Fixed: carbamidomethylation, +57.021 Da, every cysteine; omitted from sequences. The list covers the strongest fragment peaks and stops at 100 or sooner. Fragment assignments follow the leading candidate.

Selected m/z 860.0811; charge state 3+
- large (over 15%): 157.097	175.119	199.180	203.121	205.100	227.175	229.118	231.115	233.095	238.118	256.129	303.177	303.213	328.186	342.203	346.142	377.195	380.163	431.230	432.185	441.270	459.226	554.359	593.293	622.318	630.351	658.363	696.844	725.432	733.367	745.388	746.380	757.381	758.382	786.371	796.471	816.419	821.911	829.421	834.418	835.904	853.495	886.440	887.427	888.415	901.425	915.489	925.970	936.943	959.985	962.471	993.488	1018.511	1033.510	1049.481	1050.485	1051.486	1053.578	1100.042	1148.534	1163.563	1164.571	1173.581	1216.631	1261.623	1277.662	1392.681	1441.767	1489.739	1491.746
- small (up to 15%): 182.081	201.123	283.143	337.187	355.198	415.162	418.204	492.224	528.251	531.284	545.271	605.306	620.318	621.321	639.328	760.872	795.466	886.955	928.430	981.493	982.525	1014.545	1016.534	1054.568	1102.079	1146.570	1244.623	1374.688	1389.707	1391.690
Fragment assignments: 175.119 (y1); 303.177 (y3); 418.204 (y4); 531.284 (y5); 630.351 (y6); 745.388 (y7); 816.419 (y8); 915.489 (y9); 1441.767 (y15); 925.970 (y20++); 1018.511 (y22++); 1100.042 (y23++); 1173.581 (y24++); 233.095 (b2); 380.163 (b3); 981.493 (y21-NH3++); 1164.571 (y24-H2O++); 205.100 (a2); 328.186 (int(DVI))
Leading candidate: TMFYGQGAGSHPTASAVVADVIDAGR
Probability: 99%
Alternative assignments: n/a
Modifications: none
Calculated monoisotopic mass: 2577.2282 Da
Share of listed intensity explained: 21%
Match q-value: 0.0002

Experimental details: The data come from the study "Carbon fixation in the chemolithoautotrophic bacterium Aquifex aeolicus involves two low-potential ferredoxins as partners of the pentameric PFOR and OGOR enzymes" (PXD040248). Source species: Aquifex aeolicus. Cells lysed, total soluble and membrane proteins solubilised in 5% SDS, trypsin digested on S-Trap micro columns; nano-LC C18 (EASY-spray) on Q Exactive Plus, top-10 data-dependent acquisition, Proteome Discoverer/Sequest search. Experimental condition: strain: VF5; material: cells; medium: SME mineral medium with thiosulfate under H2/CO2; time: late exponential phase; extract: total protein extract (5% SDS), S-Trap digestion. Proteins were cut into peptides with trypsin. Method used for fragmentation: HCD.